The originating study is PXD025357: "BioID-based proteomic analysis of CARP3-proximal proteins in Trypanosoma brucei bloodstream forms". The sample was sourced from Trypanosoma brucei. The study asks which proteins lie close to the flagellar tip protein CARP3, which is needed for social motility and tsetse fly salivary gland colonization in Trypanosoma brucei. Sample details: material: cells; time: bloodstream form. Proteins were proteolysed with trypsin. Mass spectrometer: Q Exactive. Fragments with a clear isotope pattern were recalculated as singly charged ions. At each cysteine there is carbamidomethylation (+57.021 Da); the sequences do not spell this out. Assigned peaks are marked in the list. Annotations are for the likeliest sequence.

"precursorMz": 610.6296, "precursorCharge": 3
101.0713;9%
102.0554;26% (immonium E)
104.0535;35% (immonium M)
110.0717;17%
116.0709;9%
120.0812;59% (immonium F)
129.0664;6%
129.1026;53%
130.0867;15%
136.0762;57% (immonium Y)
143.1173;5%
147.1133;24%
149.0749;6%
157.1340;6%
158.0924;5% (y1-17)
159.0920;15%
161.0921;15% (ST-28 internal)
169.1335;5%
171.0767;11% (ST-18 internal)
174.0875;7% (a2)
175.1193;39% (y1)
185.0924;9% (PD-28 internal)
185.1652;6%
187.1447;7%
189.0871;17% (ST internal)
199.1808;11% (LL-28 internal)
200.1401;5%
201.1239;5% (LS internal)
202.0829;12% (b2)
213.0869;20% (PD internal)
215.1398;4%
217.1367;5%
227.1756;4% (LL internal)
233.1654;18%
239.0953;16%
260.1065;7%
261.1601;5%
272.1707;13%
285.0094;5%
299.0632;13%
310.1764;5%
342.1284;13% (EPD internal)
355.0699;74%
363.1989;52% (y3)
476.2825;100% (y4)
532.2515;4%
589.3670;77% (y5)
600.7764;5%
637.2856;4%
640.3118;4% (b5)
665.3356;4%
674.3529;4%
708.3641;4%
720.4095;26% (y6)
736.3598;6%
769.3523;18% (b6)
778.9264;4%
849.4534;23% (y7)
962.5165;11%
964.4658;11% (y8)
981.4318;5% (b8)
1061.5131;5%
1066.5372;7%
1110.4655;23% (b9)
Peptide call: NSYKFEPDEMLLSTR [99%]
Modified residues: none; Elemental formula: C80H124N20O27S; Theoretical neutral mass: 1828.8665 Da; Mass error: +0.2 ppm; Intensity explained: 62%; Backbone bonds with an ion: 10 of 14; From protein: Uncharacterized protein (Tb10.61.2220, Q388F3); Location: 62-76; Taxon: Trypanosoma brucei; Precursor neutral mass: 1828.867 Da